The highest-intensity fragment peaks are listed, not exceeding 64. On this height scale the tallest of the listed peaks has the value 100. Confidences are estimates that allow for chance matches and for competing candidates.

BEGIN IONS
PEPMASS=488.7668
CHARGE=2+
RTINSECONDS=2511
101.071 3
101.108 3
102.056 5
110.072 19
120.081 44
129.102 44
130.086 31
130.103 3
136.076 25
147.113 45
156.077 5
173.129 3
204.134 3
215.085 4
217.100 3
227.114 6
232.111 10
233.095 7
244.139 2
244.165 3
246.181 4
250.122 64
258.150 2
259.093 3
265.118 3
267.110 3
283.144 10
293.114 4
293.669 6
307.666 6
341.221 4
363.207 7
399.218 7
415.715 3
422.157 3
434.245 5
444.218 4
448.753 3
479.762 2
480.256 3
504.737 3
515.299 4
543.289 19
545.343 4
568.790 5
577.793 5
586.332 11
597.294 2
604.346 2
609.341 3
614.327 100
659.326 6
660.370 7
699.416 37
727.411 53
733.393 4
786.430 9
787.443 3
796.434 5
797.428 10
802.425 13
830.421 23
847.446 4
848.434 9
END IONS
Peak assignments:
m/z 147.113: y1
m/z 250.122: y2
m/z 363.207: y3
m/z 434.245: y4
m/z 604.346: y6
m/z 733.393: y7
m/z 244.139: b2
m/z 444.218: b4
m/z 543.289: b5
m/z 614.327: b6
m/z 307.666: b6 2+
m/z 727.411: b7
m/z 830.421: b8
m/z 415.715: b8 2+
m/z 129.102: y1-H2O
m/z 130.086: y1-NH3
m/z 232.111: y2-H2O
m/z 233.095: y2-NH3
m/z 227.114: b2-NH3
m/z 597.294: b6-NH3
m/z 586.332: a6
m/z 699.416: a7
m/z 802.425: a8
m/z 479.762: parent-H2O 2+
m/z 480.256: parent-NH3 2+
m/z 217.100: internal-IC
m/z 101.108: immonium K
m/z 102.056: immonium E
Top candidate: SREAVAICK
Conf.: firm, 99%
Elemental formula: C40H73N13O13S
Monoisotopic mass: 975.5172 Da
Share of listed intensity explained: 68%
Backbone bonds with an ion: 7 of 8
From protein: Protein kinase C gamma type (Prkcg, P63318)
Residues: 579-587
Organism: Mus musculus
Measured neutral mass: 975.519 Da
Cleavage: one end was not made by the enzyme
Order taken from the database: S1-R2

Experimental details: The sample is from Mus musculus. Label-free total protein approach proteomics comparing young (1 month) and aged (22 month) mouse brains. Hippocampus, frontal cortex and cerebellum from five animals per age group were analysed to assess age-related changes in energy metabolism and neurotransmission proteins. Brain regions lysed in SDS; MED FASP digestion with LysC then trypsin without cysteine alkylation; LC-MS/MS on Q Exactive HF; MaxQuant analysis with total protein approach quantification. Conditions of this sample: strain: C57BL/10J; extract: SDS lysate, MED FASP LysC and trypsin digest. The proteins underwent trypsin digestion. MS instrument: Q Exactive HF | fragmentation: HCD.